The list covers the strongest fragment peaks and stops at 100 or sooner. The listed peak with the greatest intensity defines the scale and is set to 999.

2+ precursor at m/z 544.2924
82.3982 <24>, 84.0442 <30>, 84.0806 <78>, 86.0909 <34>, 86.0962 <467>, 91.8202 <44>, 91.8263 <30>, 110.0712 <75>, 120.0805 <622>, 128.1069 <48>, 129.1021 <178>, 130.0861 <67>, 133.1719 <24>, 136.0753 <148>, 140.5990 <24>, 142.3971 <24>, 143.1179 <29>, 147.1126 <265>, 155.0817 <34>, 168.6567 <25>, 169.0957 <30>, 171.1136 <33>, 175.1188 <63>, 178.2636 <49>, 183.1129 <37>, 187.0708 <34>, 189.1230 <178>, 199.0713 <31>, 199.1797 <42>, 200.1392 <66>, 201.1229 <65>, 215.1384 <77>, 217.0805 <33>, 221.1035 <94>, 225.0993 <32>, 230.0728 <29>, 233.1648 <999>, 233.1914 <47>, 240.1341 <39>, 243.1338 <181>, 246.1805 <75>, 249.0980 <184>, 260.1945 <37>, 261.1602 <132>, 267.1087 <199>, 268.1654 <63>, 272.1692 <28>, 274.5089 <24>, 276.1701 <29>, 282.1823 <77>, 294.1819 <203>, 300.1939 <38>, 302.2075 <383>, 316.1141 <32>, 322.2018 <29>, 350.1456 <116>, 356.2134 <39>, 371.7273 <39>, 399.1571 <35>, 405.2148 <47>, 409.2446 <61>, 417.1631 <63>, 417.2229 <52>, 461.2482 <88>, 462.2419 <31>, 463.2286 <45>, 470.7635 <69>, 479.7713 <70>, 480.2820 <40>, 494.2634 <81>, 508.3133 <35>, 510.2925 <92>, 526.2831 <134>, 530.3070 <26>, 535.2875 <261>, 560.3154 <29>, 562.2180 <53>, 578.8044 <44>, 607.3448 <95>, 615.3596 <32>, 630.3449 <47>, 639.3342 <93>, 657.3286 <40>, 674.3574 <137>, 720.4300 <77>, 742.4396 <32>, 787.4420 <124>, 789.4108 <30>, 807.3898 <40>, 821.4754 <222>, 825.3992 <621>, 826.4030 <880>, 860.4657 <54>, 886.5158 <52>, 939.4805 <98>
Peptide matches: {"EHTIIAEFK": "99%"}
Elemental formula: C50H78N12O15
Theoretical neutral mass: 1086.5710 Da
Precursor mass error: -0.7 ppm
Explained intensity: 34%
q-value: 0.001
Observed mass: 1086.570 Da
Residues the ladder does not order: A6-E7
Interpreted peaks: 147.1126 y1, 294.1819 y2, 494.2634 y4, 607.3448 y5, 720.4300 y6, 821.4754 y7, 479.7713 y8^2, 267.1087 b2, 129.1021 y1-H2O, 130.0861 y1-NH3, 276.1701 y2-H2O, 405.2148 y3-H2O, 470.7635 y8-H2O^2, 249.0980 b2-H2O, 350.1456 b3-H2O, 463.2286 b4-H2O, 535.2875 parent-H2O^2, 84.0442 immonium E-H2O, 84.0806 immonium K-NH3, 86.0962 immonium L/I, 110.0712 immonium H, 120.0805 immonium F

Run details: Yeast (Saccharomyces cerevisiae) strains expressing HA-tagged Tom40 or a Tom40-18 variant were compared with a pdr5-deletion strain carrying the empty p426-ADH vector, four replicates each. The design likely probes proteins associated with the mitochondrial outer membrane translocase Tom40. Sample conditions: organism: Saccharomyces cerevisiae. The protease here was trypsin. Ion dissociation was performed by HCD.